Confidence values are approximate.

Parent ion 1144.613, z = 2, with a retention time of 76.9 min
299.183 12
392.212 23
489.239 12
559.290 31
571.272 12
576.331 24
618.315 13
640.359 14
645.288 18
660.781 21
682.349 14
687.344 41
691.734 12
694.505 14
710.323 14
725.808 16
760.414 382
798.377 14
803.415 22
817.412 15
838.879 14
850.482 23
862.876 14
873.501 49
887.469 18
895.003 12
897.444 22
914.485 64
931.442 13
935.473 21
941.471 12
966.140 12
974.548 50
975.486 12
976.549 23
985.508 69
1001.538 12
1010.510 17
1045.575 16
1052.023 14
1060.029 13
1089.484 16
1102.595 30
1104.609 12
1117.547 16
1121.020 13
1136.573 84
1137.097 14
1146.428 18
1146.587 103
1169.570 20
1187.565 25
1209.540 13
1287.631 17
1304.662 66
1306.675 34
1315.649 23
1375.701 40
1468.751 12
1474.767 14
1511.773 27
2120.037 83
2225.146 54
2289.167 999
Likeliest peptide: AVQLM(+15.99)QQVASNGATLPSALSASK
Assignment confidence: high, 90%
Mods: oxidation on M5 | Calculated monoisotopic mass: 2287.1842 Da | Matched intensity: 26% | Bond coverage: 10 of 22
Assignments: 760.41 -> y8, 985.51 -> b9, 974.55 -> y10, 873.50 -> y9, 687.34 -> b6, 559.29 -> b5, 1102.60 -> y12, 576.33 -> y6, 392.21 -> y4, 897.44 -> b8-NH3, 1169.57 -> b11-NH3, 1045.58 -> y11, 798.38 -> b7-NH3

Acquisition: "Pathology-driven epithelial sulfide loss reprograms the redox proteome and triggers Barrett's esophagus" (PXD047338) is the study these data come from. Sample species: Homo sapiens. Recorded for this sample: material: esophageal biopsy. enzyme=trypsin. The instrument in this experiment was timsTOF Pro 2.